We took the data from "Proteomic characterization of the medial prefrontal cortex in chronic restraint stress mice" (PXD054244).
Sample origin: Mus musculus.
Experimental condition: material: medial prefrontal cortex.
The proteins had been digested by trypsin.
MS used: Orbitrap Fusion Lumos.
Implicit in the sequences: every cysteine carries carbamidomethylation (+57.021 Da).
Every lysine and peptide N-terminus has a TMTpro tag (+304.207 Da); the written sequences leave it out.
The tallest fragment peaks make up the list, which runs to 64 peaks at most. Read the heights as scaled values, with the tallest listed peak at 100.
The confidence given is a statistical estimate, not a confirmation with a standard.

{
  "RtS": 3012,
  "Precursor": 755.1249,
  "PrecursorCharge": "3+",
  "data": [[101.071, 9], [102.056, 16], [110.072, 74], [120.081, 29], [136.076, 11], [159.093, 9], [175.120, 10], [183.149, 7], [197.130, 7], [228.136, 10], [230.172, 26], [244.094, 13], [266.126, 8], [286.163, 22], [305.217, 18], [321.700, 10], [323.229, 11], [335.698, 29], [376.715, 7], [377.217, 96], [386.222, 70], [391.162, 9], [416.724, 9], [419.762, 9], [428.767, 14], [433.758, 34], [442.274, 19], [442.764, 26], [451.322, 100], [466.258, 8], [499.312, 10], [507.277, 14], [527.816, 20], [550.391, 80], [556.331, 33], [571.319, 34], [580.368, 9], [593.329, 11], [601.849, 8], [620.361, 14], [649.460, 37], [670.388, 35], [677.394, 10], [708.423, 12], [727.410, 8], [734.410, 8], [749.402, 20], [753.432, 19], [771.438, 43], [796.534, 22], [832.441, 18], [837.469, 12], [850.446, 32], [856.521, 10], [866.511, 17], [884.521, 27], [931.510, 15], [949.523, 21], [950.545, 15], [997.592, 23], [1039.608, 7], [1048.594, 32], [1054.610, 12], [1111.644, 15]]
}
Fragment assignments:
- 102.056: immonium E
- 110.072: immonium H
- 120.081: immonium F
- 228.136: internal LN
- 244.094: internal NE
- 286.163: b2++
- 305.217: tag ion
- 335.698: b3++
- 377.217: b4-H2O++
- 386.222: b4++
- 391.162: internal NEF
- 433.758: b5-H2O++
- 442.274: b1
- 442.764: b5++
- 451.322: y1
- 499.312: b6++
- 527.816: b7++
- 550.391: y2
- 556.331: b8++
- 571.319: b2
- 649.460: y3
- 670.388: b3
- 734.410: b11++
- 753.432: b4-H2O
- 771.438: b4
- 796.534: y4
- 856.521: a5
- 866.511: b5-H2O
- 884.521: b5
- 997.592: b6
- 1039.608: y6
- 1111.644: b8
Top candidate: HEVTILGGLNEFVVK
Estimated confidence: probable, 90%
Mods: only the fixed ones; Error: +13.1 ppm; Explained intensity: 71%; Protein: Ubiquitin-conjugating enzyme E2 H (Ube2h, P62257); Organism: Mus musculus; Observed mass: 2262.353 Da